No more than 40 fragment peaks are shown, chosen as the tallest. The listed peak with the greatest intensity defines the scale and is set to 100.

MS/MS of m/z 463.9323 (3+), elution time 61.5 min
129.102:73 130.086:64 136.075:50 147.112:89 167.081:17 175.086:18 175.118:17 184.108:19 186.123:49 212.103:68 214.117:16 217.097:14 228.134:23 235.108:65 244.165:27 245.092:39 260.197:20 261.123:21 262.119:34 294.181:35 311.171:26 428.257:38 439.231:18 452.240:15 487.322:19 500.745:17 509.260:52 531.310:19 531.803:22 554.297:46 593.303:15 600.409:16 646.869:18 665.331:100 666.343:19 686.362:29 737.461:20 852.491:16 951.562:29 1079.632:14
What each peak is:
129.10,y(1)-H2O
130.09,y(1)-NH3
147.11,y(1)
184.11,a(2)
186.12,NV-CO internal
212.10,b(2)
214.12,NV internal
228.13,VQ internal
244.17,y(4)++
260.20,y(2)
311.17,b(3)
439.23,b(4)
452.24,b(8)++
487.32,y(4)
500.75,b(9)-NH3++
509.26,b(9)++
531.31,y(9)-H2O++
531.80,y(9)-NH3++
600.41,y(5)
646.87,y(11)++
737.46,y(6)
852.49,y(7)
951.56,y(8)
1079.63,y(9)
Potential peptides: {"PNVQVDHLNLLK": "99%"}
Modifications: none | Calculated monoisotopic mass: 1388.7776 Da | Matched intensity: 57% | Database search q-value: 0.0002 | Protein: Nucleobindin-1 (NUCB1, Q02818) | Protein positions: 125-136 | Taxon: Homo sapiens | Observed mass: 1388.775 Da | Cleavage: one end was not made by the enzyme | Residues whose order the peaks leave open: none

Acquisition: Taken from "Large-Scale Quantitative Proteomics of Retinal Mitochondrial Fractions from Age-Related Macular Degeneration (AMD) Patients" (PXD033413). The sample was obtained from Homo sapiens. Sample details: material: retinal pigment epithelium, organelle-enriched fraction; clinical group: no AMD (Minnesota Grading System stage 1). The digesting enzyme was trypsin. Spectra from Orbitrap Fusion Lumos.